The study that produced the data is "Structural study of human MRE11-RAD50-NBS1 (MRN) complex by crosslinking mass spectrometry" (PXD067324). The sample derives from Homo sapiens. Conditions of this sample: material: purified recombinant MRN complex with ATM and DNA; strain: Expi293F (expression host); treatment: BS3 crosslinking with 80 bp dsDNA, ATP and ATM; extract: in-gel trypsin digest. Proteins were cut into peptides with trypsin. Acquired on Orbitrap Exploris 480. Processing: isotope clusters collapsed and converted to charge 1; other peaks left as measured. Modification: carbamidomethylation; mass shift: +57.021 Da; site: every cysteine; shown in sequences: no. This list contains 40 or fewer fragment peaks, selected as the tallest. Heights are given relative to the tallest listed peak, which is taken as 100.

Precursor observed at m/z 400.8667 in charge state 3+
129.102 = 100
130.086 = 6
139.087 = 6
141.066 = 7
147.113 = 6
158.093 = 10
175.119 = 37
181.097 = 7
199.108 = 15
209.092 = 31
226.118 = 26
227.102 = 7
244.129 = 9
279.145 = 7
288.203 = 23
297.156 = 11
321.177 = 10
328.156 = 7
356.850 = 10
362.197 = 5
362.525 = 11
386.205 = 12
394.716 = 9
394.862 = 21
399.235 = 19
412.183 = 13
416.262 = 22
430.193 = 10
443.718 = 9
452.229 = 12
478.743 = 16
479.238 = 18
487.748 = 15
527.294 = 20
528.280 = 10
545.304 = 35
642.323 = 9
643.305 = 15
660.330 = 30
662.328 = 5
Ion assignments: no assignments
Putative IDs: unknown
Neutral mass: 1199.578 Da